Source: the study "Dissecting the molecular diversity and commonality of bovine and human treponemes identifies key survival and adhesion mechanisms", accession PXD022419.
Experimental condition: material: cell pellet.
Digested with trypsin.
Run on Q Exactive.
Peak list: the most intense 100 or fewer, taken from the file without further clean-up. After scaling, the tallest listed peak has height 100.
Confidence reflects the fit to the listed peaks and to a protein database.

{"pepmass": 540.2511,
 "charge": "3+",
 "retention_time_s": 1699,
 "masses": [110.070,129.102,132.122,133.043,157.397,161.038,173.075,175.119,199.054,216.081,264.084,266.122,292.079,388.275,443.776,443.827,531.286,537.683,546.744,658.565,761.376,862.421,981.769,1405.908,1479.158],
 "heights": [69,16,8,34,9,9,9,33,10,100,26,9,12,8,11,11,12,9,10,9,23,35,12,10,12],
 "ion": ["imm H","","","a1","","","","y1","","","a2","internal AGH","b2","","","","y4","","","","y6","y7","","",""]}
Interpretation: C(cam)MVTAGHTTEQLDR
Certainty: fairly confident, 90%
Competing matches: none
Molecular formula: C64H107N21O24S2 | Error: +4.7 ppm | Cleavages seen: 5 of 13 | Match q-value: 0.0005 | Protein: 8-amino-7-ketopelargonate synthase (HMPREF9195_00876, A0AA87NRD8) | Location: 367-380 | Observed mass: 1617.731 Da | Stretches of unproven order: C1-M2, V3-H7, T9-E10, Q11-D13